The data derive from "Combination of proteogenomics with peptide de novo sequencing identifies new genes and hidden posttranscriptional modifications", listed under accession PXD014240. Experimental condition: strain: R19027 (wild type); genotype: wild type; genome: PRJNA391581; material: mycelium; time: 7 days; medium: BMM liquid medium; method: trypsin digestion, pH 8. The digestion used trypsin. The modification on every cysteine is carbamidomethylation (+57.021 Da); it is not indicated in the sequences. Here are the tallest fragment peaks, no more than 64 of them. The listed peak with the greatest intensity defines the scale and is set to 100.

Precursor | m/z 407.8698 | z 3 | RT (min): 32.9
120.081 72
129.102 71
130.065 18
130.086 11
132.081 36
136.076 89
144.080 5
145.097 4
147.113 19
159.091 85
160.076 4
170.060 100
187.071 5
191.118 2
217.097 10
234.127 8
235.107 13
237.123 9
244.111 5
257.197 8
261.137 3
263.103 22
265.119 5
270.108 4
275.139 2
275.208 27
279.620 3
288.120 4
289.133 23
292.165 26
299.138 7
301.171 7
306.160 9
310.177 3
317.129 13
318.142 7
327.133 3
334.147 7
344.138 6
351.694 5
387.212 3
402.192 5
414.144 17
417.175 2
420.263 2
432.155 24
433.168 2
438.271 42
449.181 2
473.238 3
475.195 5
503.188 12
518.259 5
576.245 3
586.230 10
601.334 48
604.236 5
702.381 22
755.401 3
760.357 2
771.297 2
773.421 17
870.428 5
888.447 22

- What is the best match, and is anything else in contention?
  WFDATYYKK (confidence 0.99)

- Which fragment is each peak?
  immonium F = 120.081 | y1-18 = 129.102 | y1-17 = 130.086 | immonium Y = 136.076 | y1 = 147.113 | immonium W = 159.091 | internal-DA = 187.071 | internal-FD-28 = 235.107 | internal-TY-28 = 237.123 | y2-18 = 257.197 | internal-FD = 263.103 | internal-TY = 265.119 | internal-DAT-18 = 270.108 | y2 = 275.208 | internal-DAT = 288.120 | internal-YK = 292.165 | internal-YY-28 = 299.138 | y4^2+ = 301.171 | a2 = 306.160 | internal-YY = 327.133 | y5^2+ = 351.694 | y6^2+ = 387.212 | precursor-17^3+ = 402.192 | y3-18 = 420.263 | y3 = 438.271 | b3 = 449.181 | y8^2+ = 518.259 | y4 = 601.334 | y5 = 702.381 | y6-18 = 755.401 | y6 = 773.421 | y7-18 = 870.428 | y7 = 888.447

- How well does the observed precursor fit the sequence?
  Theory gives m/z 407.8695; the error is then +0.8 ppm.

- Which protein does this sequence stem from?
  Uncharacterized protein (SMACR_01511, A0A8S8ZJU7), residues 88 to 96.